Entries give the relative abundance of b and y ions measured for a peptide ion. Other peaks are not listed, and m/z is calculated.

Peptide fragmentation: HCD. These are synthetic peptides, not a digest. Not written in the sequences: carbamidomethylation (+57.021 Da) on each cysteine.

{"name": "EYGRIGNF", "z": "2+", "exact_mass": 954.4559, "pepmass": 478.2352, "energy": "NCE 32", "ions": {"166.086": [51, "y1"], "280.129": [8, "y2"], "293.113": [2, "b2"], "337.151": [3, "y3"], "450.235": [3, "y4"], "506.236": [8, "b4"], "606.336": [4, "y5"], "663.357": [100, "y6"], "676.341": [7, "b6"], "790.384": [14, "b7"], "826.421": [20, "y7"]}}

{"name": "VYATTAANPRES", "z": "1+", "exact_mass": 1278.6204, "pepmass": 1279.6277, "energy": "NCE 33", "ions": {"263.139": [16, "b2"], "334.176": [20, "b3"], "435.224": [9, "b4"], "488.246": [100, "y4"], "602.289": [22, "y5"], "607.309": [14, "b6"], "673.326": [20, "y6"], "744.363": [18, "y7"], "845.411": [9, "y8"], "1045.542": [30, "b10"], "1174.585": [27, "b11"]}}

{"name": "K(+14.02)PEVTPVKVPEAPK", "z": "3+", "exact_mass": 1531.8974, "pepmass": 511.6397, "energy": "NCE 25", "ions": {"147.113": [2, "y1"], "240.171": [4, "b2"], "244.166": [20, "y2"], "271.153": [11, "y5++"], "285.168": [1, "b5++"], "315.203": [17, "y3"], "320.687": [8, "y6++"], "333.695": [7, "b6++"], "384.734": [16, "y7++"], "444.245": [2, "y4"], "447.276": [11, "b8++"], "468.282": [6, "b4"], "482.795": [19, "y9++"], "496.811": [65, "b9++"], "533.319": [2, "y10++"], "541.298": [100, "y5"], "569.329": [30, "b5"], "582.853": [2, "y11++"], "609.858": [17, "b11++"], "640.366": [37, "y6"], "645.377": [39, "b12++"], "647.374": [3, "y12++"], "693.903": [2, "b13++"], "695.901": [18, "y13++"], "765.451": [64, "b7"], "768.461": [26, "y7"], "867.530": [2, "y8"], "893.545": [14, "b8"], "964.583": [2, "y9"], "992.614": [4, "b9"]}}

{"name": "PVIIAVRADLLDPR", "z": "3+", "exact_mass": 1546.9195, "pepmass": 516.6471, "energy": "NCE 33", "ions": {"175.119": [8, "y1"], "197.128": [29, "b2"], "272.172": [100, "y2"], "310.213": [9, "b3"], "563.322": [5, "y10++"], "613.367": [3, "y5"], "619.864": [11, "y11++"], "676.406": [29, "y12++"], "725.941": [10, "y13++"]}}

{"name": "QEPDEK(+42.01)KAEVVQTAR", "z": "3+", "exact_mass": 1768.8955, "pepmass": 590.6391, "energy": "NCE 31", "ions": {"175.119": [7, "y1"], "258.108": [12, "b2"], "287.669": [2, "y5++"], "347.204": [8, "y3"], "475.262": [20, "y4"], "501.291": [7, "y9++"], "574.331": [33, "y5"], "586.343": [12, "y10++"], "650.865": [4, "y11++"], "673.399": [22, "y6"], "708.378": [20, "y12++"], "756.904": [100, "y13++"], "802.442": [19, "y7"], "873.479": [33, "y8"], "1001.574": [11, "y9"]}}

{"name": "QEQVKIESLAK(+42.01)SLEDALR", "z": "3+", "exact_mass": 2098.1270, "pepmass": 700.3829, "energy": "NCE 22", "ions": {"258.108": [5, "b2"], "288.203": [7, "y2"], "358.701": [1, "y6++"], "359.240": [5, "y3"], "402.217": [6, "y7++"], "471.748": [2, "b8++"], "474.267": [17, "y4"], "485.235": [6, "b4"], "487.269": [25, "y8++"], "522.788": [18, "y9++"], "528.290": [9, "b9++"], "563.809": [14, "b10++"], "579.330": [6, "y10++"], "603.310": [55, "y5"], "613.330": [2, "b5"], "622.846": [5, "y11++"], "648.862": [47, "b11++"], "692.378": [27, "b12++"], "716.394": [40, "y6"], "726.414": [2, "b6"], "748.920": [6, "b13++"], "803.426": [100, "y7"], "807.957": [5, "y14++"], "813.441": [16, "b14++"], "855.457": [2, "b7"], "857.491": [6, "y15++"], "870.954": [6, "b15++"], "906.473": [9, "b16++"], "921.520": [18, "y16++"], "942.489": [2, "b8"], "963.015": [11, "b17++"], "973.531": [32, "y8"], "1044.568": [17, "y9"], "1055.573": [9, "b9"], "1126.610": [27, "b10"], "1157.652": [3, "y10"]}}

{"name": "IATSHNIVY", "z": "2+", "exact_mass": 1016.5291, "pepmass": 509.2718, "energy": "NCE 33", "ions": {"182.081": [78, "y1"], "185.128": [33, "b2"], "281.150": [15, "y2"], "312.659": [26, "b6++"], "369.201": [6, "b7++"], "510.267": [11, "b5"], "624.310": [100, "b6"], "737.394": [98, "b7"], "833.415": [6, "y7"], "836.462": [23, "b8"], "904.452": [8, "y8"]}}

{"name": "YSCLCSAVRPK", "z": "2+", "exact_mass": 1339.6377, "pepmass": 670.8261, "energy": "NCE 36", "ions": {"147.113": [3, "y1"], "244.166": [11, "y2"], "251.103": [10, "b2"], "400.267": [17, "y3"], "409.221": [4, "y7++"], "411.133": [14, "b3"], "499.335": [11, "y4"], "524.217": [1, "b4"], "545.778": [7, "y9++"], "570.372": [14, "y5"], "589.294": [5, "y10++"], "657.404": [45, "y6"], "817.435": [100, "y7"], "930.519": [49, "y8"], "1090.550": [24, "y9"], "1097.487": [4, "b9"], "1177.582": [13, "y10"]}}